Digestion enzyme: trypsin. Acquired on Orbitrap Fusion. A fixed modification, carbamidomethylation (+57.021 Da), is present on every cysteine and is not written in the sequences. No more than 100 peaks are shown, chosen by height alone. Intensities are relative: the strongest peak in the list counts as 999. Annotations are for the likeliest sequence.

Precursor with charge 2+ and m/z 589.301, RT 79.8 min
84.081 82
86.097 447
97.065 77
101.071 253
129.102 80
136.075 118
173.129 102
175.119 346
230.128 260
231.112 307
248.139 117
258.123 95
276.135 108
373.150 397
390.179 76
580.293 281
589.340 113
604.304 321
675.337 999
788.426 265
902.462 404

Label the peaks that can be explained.
86.097 imm. L/I
101.071 a1
175.119 y1
248.139 a2
258.123 b2-H2O
276.135 b2
373.150 b3-NH3
390.179 b3
580.293 precursor-H2O++
604.304 y5
675.337 y6
788.426 y7
902.462 y8

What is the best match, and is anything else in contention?
1) QFNIASLNDR: high, 99%

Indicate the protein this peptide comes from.
Uncharacterized protein (CHLRE_17g739550v5, A8IR01), residues 189 to 198.

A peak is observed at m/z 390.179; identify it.
The ion at m/z 390.179 is b3, corresponding to the first 3 residues (QFN), charge 1+.

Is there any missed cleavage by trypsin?
No missed sites.